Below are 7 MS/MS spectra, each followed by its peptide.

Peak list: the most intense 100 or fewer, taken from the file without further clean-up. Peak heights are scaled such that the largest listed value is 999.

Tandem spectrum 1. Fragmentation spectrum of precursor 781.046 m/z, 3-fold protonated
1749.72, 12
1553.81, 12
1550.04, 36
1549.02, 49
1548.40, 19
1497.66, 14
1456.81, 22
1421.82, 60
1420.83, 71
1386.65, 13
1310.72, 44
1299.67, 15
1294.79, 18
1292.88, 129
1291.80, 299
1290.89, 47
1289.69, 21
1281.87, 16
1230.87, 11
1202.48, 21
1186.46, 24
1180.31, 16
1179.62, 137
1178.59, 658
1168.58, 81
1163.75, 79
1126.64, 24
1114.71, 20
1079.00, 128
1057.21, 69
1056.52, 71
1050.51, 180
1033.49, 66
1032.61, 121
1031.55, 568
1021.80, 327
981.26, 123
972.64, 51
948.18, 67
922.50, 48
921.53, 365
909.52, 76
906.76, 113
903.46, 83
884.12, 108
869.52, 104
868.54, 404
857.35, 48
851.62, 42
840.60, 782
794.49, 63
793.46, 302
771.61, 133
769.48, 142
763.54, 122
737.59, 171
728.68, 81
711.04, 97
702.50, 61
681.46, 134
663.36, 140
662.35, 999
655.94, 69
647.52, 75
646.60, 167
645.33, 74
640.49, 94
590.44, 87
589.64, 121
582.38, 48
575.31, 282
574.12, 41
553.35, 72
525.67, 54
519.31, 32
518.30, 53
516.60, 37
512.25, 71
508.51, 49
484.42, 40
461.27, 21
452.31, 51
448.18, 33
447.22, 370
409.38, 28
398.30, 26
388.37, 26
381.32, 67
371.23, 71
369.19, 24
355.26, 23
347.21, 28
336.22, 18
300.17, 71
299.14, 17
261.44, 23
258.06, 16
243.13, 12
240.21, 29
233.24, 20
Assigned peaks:
300.17 y2 +DR(+10.01)
447.22 y3 +F
575.31 y4 +Q
662.35 y5 +S
793.46 y6 +M
921.53 y7 +Q
461.27 y7^2
1050.51 y8 +E
582.38 y9^2 +L
1310.72 y10 +F
655.94 y10^2
737.59 y11^2 +Y
981.26 y15^2
381.32 b4
512.25 b5 +M
640.49 b6 +Q
868.54 b8 +DI
1031.55 b9 +Y
1178.59 b10 +F
1291.80 b11 +L
646.60 b11^2
1420.83 b12 +E
711.04 b12^2
840.60 b14^2 +QM
884.12 b15^2 +S
948.18 b16^2 +Q
1021.80 b17^2 +F
1079.00 b18^2 +D
645.33 y5-17
903.46 y7-18
240.21 a3
448.18 y3 13C
663.36 y5 13C
794.49 y6 13C
869.52 b8 13C
922.50 y7 13C
1032.61 b9 13C
1179.62 b10 13C
1292.88 b11 13C
1421.82 b12 13C
Best candidate: GPLLMQDIYFLEQMSQFDR(+10.01)
Posterior probability: 99%
Other contenders: none close
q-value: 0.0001; Order taken from the database: G1-L4, D7-I8

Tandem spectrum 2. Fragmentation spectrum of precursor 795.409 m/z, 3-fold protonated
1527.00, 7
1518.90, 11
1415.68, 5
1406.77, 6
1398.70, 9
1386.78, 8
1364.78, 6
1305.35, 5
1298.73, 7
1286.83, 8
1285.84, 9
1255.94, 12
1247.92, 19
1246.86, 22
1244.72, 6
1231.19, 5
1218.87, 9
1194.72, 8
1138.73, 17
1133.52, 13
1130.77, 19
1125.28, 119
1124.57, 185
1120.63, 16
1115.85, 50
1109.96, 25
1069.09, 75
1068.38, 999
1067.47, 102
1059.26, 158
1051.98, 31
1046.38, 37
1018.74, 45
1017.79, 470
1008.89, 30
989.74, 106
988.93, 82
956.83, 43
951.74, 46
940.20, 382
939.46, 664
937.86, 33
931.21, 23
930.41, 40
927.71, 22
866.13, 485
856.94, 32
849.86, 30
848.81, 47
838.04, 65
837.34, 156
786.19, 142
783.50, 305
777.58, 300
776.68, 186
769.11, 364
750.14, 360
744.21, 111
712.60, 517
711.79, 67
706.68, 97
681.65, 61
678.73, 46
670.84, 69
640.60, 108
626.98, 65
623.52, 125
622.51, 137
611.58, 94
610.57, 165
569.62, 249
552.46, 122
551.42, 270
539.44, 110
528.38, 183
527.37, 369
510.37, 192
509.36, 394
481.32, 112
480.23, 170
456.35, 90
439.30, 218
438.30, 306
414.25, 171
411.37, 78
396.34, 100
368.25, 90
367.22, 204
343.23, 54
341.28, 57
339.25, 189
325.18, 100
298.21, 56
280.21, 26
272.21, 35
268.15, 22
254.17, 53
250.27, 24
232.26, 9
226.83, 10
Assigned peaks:
339.25 y3 +GPR(+10.01)
670.84 y12^2
769.11 y14^2 +PV
837.34 y15^2 +H
866.13 y16^2 +G
939.46 y17^2 +F
988.93 y18^2 +V
1017.79 y19^2 +G
678.73 y19^3
1068.38 y20^2 +T
712.60 y20^3
1124.57 y21^2 +L
750.14 y21^3
250.27 b2 +K(+8.01)L
254.17 b5^2 +TGV
1246.86 b12
1051.98 b20^2
856.94 y16-18^2
930.41 y17-18^2
1059.26 y20-18^2
1247.92 b12 13C
Best candidate: K(+8.01)LTGVFGHPVSDR(+10.01)ENSMTAGPR(+10.01)
Posterior probability: 99%
Other contenders: none close
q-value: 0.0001; Order taken from the database: P9-V10, S11-D12, R13-A19, P21-R22

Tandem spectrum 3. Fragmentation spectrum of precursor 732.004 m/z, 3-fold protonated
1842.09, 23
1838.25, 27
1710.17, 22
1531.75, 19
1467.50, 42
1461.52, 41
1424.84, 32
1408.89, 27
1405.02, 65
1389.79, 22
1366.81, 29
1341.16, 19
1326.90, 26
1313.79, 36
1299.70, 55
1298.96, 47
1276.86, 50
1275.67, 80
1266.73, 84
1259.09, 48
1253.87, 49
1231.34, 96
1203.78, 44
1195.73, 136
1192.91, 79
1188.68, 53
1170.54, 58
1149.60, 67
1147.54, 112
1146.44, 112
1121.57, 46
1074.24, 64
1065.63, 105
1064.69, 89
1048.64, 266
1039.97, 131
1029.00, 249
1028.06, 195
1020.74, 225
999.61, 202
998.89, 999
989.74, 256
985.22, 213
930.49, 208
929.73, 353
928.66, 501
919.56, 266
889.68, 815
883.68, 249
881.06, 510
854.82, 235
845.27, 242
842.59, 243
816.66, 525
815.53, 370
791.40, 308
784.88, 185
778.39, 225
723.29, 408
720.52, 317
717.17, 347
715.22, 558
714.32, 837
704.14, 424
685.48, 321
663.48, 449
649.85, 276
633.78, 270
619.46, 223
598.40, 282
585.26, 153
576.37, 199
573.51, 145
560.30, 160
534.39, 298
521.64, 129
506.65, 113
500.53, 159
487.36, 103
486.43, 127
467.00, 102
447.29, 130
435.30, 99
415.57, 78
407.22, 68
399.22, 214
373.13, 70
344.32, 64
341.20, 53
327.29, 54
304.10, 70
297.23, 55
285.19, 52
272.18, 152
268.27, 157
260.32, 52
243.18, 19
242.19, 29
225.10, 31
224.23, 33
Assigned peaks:
447.29 y3 +EYK(+8.01)
224.23 y3^2
576.37 y4 +E
663.48 y5 +S
791.40 y6 +Q
919.56 y7 +Q
1048.64 y8 +E
1195.73 y9 +F
598.40 y9^2
1266.73 y10 +A
633.78 y10^2
889.68 y14^2
998.89 y16^2 +SM
928.66 b8
999.61 b9 +A
500.53 b9^2
1275.67 b11 +FE
1531.75 b13 +QQ
1020.74 b17^2
989.74 y16-18^2
268.27 b3-18
486.43 a5
929.73 b8 13C
1276.86 b11 13C
Best candidate: VVSMPNWNAFEQQSEEYK(+8.01)
Posterior probability: 99%
Other contenders: none close
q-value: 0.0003; Taxon: Staphylococcus aureus; Order taken from the database: S3-M4, P5-N8, E16-Y17

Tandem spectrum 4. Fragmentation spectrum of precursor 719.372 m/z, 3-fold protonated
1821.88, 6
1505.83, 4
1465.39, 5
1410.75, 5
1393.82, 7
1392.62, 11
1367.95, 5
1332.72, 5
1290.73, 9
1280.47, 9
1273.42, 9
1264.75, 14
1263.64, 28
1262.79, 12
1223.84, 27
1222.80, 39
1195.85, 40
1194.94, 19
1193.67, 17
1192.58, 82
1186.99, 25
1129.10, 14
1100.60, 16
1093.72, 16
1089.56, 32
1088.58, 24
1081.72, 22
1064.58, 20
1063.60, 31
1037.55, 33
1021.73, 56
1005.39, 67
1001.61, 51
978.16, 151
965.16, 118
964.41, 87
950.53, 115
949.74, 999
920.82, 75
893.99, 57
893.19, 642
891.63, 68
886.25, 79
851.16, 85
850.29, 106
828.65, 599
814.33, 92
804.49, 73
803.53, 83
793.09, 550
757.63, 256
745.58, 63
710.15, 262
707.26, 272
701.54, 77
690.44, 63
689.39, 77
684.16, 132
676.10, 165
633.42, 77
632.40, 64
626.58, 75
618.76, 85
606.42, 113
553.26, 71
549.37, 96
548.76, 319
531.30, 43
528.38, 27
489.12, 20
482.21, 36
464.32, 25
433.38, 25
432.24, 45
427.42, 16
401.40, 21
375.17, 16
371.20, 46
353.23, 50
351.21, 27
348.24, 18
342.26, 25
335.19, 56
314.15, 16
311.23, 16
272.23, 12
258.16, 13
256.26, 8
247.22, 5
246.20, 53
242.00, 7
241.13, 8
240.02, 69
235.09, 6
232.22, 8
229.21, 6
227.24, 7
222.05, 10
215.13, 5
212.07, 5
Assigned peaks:
632.40 y5
745.58 y6 +L
1037.55 y8 +YE
626.58 y10^2 +TI
684.16 y11^2 +D
757.63 y12^2 +F
793.09 y13^2 +A
828.65 y14^2 +A
893.19 y15^2 +E
949.74 y16^2 +L
676.10 y17^3 +K
371.20 b3 +EKL
1005.39 b9
528.38 y4-17
240.02 b2-18
353.23 b3-18
482.21 b4-18
553.26 b5-18
1263.64 b11-18
1264.75 b11-18 13C
Best candidate: EKLEAAFDTIYELSQNRK with an M+1 precursor
Posterior probability: 99%
Other contenders: none close
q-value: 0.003; Taxon: Staphylococcus aureus; Order taken from the database: Y11-E12, S14-K18

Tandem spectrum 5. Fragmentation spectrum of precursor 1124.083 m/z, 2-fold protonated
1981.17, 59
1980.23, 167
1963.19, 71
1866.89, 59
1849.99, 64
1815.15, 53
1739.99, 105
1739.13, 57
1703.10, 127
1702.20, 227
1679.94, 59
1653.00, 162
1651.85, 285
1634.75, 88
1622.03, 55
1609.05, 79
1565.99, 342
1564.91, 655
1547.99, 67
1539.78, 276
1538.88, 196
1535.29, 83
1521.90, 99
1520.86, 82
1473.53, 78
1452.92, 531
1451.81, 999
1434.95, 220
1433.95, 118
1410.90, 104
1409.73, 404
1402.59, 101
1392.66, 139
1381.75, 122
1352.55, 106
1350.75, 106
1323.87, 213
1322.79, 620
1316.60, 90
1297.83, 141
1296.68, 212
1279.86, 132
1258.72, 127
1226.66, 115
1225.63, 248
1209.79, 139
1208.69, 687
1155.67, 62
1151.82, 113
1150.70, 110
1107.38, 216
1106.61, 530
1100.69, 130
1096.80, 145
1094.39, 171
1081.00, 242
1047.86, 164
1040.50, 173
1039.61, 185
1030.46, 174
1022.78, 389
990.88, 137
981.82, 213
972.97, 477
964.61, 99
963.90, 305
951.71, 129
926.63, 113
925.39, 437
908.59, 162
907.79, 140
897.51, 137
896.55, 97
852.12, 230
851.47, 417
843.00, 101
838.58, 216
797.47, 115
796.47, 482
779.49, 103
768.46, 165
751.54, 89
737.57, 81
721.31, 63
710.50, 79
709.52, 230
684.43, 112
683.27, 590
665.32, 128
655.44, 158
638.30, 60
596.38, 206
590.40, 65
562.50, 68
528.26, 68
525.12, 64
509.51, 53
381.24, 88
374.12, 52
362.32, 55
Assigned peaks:
381.24 y3 +LLK(+8.01)
509.51 y4 +Q
596.38 y5 +S
709.52 y6 +I
838.58 y7 +E
951.71 y8 +L
1022.78 y9 +A
1151.82 y10 +E
1208.69 y11 +G
1322.79 y12 +N
1451.81 y13 +E
1564.91 y14 +L
851.47 y15^2 +H
1815.15 y16 +L
972.97 y17^2 +E
683.27 b6
796.47 b7 +L
925.39 b8 +E
1039.61 b9 +N
1225.63 b11 +GE
1296.68 b12 +A
1409.73 b13 +L
1538.88 b14 +E
1651.85 b15 +I
1866.89 b17 +SQ
1547.99 y14-17
528.26 b5-18
665.32 b6-18
1392.66 b13-17
1634.75 b15-17
1849.99 b17-17
655.44 a6
768.46 a7
897.51 a8
1381.75 a13
684.43 b6 13C
710.50 y6 13C
797.47 b7 13C
1209.79 y11 13C
1226.66 b11 13C
1297.83 b12 13C
1323.87 y12 13C
1410.90 b13 13C
1452.92 y13 13C
1565.99 y14 13C
1653.00 b15 13C
Best candidate: STDELHLENGEALEISQLLK(+8.01)
Posterior probability: 99%
Other contenders: none close
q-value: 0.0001; Taxon: Staphylococcus aureus; Order taken from the database: S1-D3, L18-K20

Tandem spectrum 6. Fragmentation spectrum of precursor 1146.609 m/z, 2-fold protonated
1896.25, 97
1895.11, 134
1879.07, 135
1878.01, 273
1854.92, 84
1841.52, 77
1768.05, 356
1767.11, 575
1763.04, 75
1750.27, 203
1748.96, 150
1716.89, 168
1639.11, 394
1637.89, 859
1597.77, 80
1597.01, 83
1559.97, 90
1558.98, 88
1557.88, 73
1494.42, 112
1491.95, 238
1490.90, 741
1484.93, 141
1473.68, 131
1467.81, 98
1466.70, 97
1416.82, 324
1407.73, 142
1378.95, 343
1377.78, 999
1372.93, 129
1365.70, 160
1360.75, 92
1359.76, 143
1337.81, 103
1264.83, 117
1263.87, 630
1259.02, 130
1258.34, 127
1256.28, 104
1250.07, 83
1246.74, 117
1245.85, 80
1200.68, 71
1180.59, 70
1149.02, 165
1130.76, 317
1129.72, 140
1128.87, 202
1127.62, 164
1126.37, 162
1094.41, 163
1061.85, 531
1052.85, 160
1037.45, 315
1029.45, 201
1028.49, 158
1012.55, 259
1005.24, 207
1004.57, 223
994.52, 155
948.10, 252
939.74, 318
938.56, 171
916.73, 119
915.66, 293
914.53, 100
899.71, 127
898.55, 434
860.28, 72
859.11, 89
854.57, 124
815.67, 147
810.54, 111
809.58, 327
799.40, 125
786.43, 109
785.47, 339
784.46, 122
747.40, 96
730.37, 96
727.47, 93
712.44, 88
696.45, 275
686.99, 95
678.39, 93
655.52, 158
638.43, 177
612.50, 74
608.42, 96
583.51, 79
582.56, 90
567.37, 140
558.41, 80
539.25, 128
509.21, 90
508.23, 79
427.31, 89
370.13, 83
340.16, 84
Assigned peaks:
567.37 y4
696.45 y5 +E
809.58 y6 +I
938.56 y7 +E
1263.87 y10 +DPL
1377.78 y11 +N
1490.90 y12 +L
1637.89 y13 +F
1767.11 y14 +E
1895.11 y15 +Q
948.10 y15^2
1061.85 y17^2 +NI
655.52 b6
915.66 b8 +FL
1029.45 b9 +N
1597.01 b14
1854.92 b16 +EE
678.39 y5-18
1245.85 y10-18
1246.74 y10-17
1359.76 y11-18
1748.96 y14-18
1878.01 y15-17
508.23 b5-18
638.43 b6-17
784.46 b7-18
785.47 b7-17
898.55 b8-17
1012.55 b9-17
1127.62 b10-17
1337.81 b12-17
786.43 b7-17 13C
810.54 y6 13C
899.71 b8-17 13C
916.73 b8 13C
1264.83 y10 13C
1360.75 y11-18 13C
1378.95 y11 13C
1491.95 y12 13C
1768.05 y14 13C
1879.07 y15-17 13C
1896.25 y15 13C
Best candidate: VANIQEFLNDPLEIEEFK(+8.01)K(+8.01)
Posterior probability: 99%
Other contenders: none close
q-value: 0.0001; Taxon: Staphylococcus aureus; Order taken from the database: V1-A2, N3-I4, D10-L12, F17-K19

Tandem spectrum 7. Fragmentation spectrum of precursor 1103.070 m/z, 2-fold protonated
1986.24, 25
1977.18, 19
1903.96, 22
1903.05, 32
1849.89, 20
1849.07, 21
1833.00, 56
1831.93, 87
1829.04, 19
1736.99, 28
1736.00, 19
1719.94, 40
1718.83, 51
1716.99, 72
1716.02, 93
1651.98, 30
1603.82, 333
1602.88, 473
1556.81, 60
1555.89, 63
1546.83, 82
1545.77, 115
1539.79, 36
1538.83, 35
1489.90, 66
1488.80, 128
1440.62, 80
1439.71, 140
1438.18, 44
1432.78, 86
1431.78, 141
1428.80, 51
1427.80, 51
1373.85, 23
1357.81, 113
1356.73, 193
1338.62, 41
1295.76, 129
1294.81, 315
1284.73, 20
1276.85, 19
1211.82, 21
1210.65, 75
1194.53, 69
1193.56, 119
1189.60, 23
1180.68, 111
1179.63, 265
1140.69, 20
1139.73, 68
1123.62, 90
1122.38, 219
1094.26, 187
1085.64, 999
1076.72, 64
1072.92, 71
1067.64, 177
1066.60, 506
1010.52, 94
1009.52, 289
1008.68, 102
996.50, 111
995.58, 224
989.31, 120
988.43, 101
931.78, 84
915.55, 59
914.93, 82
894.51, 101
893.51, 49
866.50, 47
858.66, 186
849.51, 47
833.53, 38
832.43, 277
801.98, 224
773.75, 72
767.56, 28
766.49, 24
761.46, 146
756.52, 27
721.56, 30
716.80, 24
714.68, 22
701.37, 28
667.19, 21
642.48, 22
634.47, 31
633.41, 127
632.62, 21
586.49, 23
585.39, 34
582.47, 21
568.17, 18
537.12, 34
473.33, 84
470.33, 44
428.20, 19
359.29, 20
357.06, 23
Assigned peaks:
470.33 y4
633.41 y5 +Y
761.46 y6 +Q
832.43 y7 +A
995.58 y8 +Y
1066.60 y9 +A
1179.63 y10 +I
1294.81 y11 +D
1431.78 y12 +H
1488.80 y13 +G
1545.77 y14 +G
1602.88 y15 +G
801.98 y15^2
1716.02 y16 +L
858.66 y16^2
1829.04 y17 +L
914.93 y17^2
988.43 y18^2 +F
1139.73 b11
1210.65 b12 +A
1373.85 b13 +Y
1736.00 b16 +AQY
1849.07 b17 +L
849.51 y16-18^2
359.29 b3-18
473.33 b4-17
585.39 b5-18
642.48 b6-18
756.52 b8-18
893.51 b9-18
894.51 b9-17
1009.52 b10-17
1193.56 b12-17
1356.73 b13-17
1427.80 b14-17
1555.89 b15-17
1718.83 b16-17
1831.93 b17-17
1903.05 b18-17
1094.26 precursor-18^2
634.47 y5 13C
833.53 y7 13C
996.50 y8 13C
1010.52 b10-17 13C
1067.64 y9 13C
1140.69 b11 13C
1180.68 y10 13C
1194.53 b12-17 13C
1211.82 b12 13C
1295.76 y11 13C
1357.81 b13-17 13C
1428.80 b14-17 13C
1432.78 y12 13C
1489.90 y13 13C
1546.83 y14 13C
1556.81 b15-17 13C
1603.82 y15 13C
1716.99 y16 13C
1719.94 b16-17 13C
1833.00 b17-17 13C
1849.89 b17 13C
1903.96 b18-17 13C
Best candidate: QTFLLGGGHDIAYAQYLATR(+10.01)
Posterior probability: 99%
Other contenders: none close
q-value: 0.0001; Taxon: Staphylococcus aureus; Order taken from the database: Q1-T2, A18-R20

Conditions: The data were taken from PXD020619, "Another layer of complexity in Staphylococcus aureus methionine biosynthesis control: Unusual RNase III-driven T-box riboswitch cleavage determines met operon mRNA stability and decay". Sample source (organism): Staphylococcus aureus subsp. aureus str. Newman. The protease here was trypsin. Fragment m/z values are accurate only to about 0.5.